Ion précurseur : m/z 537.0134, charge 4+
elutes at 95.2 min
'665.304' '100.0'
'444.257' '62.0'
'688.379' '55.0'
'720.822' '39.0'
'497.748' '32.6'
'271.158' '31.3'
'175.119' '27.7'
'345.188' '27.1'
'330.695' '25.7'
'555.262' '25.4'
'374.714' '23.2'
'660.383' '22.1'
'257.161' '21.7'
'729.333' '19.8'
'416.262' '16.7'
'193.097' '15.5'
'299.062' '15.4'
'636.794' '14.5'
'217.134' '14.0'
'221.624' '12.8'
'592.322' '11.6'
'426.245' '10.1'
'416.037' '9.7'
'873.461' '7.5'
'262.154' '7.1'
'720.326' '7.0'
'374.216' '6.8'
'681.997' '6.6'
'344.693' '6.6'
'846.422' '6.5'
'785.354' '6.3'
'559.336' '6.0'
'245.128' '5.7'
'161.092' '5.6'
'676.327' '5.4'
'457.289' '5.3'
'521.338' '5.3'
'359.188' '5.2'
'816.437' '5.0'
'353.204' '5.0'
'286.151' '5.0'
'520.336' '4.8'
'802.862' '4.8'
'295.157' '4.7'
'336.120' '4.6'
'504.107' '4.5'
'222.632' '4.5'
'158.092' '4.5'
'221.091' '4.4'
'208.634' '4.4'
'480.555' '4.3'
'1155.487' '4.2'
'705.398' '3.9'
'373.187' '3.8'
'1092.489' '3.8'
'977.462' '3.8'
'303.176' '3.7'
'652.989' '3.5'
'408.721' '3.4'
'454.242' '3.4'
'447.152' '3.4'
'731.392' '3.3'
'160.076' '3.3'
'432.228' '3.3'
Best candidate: TSRVPFQGYDMDRFAAQR (99%)
PTMs: none | Chemical formula: C93H141N29O28S | Calculated mass: 2144.0222 Da | Precursor mass error: +1.1 ppm | Matched intensity: 80% | Cleavages seen: 16 of 17 | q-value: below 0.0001 | Protein: Uncharacterized protein (LtaPh_2719700, A0A640KKQ5) | Protein positions: 322-339 | Organism: Leishmania tarentolae
Ions assigned: 158.092 y1-NH3 | 161.092 a2 | 175.119 y1 | 193.097 int(GY-CO) | 217.134 int(PF-CO) | 221.091 int(GY) | 222.632 b4^2 | 245.128 int(PF) | 262.154 b5-H2O^2 | 271.158 b5^2 | 286.151 y2-NH3 | 303.176 y2 | 336.120 int(GYD) | 344.693 b6^2 | 345.188 b3 | 373.187 int(PFQ) | 374.216 y3 | 374.714 y6^2 | 408.721 b7^2 | 416.262 a4 | 426.245 b4-H2O | 432.228 y7^2 | 444.257 b4 | 497.748 y8^2 | 555.262 y9^2 | 592.322 y5 | 636.794 y10^2 | 652.989 y16^3 | 660.383 a6 | 665.304 y11^2 | 681.997 y17^3 | 688.379 b6 | 720.326 y12-H2O^2 | 720.822 y12-NH3^2 | 729.333 y12^2 | 731.392 y6-NH3 | 802.862 y13^2 | 816.437 b7 | 846.422 y7-NH3 | 873.461 b8 | 977.462 y8-NH3 | 1092.489 y9-NH3

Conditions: Organisms in this study: Leishmania tarentolae and Trypanosoma cruzi cruzi. Digestion: trypsin. Setup: Q Exactive, HCD.